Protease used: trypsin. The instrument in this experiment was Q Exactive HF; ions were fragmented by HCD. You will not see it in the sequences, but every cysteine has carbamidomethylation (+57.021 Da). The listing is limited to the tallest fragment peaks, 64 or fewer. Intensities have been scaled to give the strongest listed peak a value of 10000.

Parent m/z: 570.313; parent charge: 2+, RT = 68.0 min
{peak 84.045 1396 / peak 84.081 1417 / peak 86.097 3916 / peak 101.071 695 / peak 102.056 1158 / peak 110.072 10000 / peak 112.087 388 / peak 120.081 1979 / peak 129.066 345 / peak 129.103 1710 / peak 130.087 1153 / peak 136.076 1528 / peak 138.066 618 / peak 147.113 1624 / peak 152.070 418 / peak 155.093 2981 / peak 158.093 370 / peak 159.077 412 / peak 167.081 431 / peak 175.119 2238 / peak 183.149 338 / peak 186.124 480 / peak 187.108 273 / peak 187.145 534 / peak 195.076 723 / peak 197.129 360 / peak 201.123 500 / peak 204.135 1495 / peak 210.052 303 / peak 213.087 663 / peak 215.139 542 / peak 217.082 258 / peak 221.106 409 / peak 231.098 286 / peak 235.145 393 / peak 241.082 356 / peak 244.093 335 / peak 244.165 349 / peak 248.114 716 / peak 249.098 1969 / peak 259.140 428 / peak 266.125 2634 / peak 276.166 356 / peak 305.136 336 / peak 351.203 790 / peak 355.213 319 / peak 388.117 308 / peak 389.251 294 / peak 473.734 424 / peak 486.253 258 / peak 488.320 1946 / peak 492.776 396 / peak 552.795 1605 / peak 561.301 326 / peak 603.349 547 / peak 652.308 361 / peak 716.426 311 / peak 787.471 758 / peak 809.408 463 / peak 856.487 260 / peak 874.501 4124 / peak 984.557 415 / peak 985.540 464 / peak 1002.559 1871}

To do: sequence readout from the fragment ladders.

The precursor's neutral mass is 1138.611 Da, given m/z 570.313 and charge 2+.

In the y series, reading runs from the C-terminus and begins at water plus a proton (19.018):
y1 175.119: +156.101 = R
y2 276.166: +101.047 = T
y3 389.251: +113.085 = L/I
y4 488.320: +99.069 = V
y5 603.349: +115.029 = D
y6 716.426: +113.077 = L/I
y7 787.471: +71.045 = A
y8 874.501: +87.030 = S
y9 1002.559: +128.058 = Q
Step from the final y ion to the whole peptide (MH+): 137.06 = H

Series: b; read from: N-terminus; start: a proton (1.007):
b2 266.125: +265.118 = perhaps H + Q (order unknown)
b(n) 652.308: +386.183 = an unread stretch

The matched sequence, HQSALDVLTR, has a theoretical mass of 1138.609 Da. The steps do not tell L from I, so the letters chosen there are not shown by the ladders.

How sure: confident
Peaks accounted for: 84.05 = Imm-Q-NH3 | 86.10 = Imm-L/I | 101.07 = Imm-Q | 110.07 = Imm-H | 112.09 = Imm-R-NH3 | 158.09 = y1-NH3 | 159.08 = int(SA) | 175.12 = y1 | 187.15 = int(LT-CO) | 197.13 = int(LT-H2O) | 215.14 = int(LT) | 248.11 = b2-H2O | 249.10 = b2-NH3 | 259.14 = y2-NH3 | 266.13 = b2 | 276.17 = y2 | 389.25 = y3 | 488.32 = y4 | 492.78 = y9-H2O++ | 561.30 = prec-H2O++ | 603.35 = y5 | 652.31 = b6 | 716.43 = y6 | 787.47 = y7 | 856.49 = y8-H2O | 874.50 = y8 | 984.56 = y9-H2O | 985.54 = y9-NH3 | 1002.56 = y9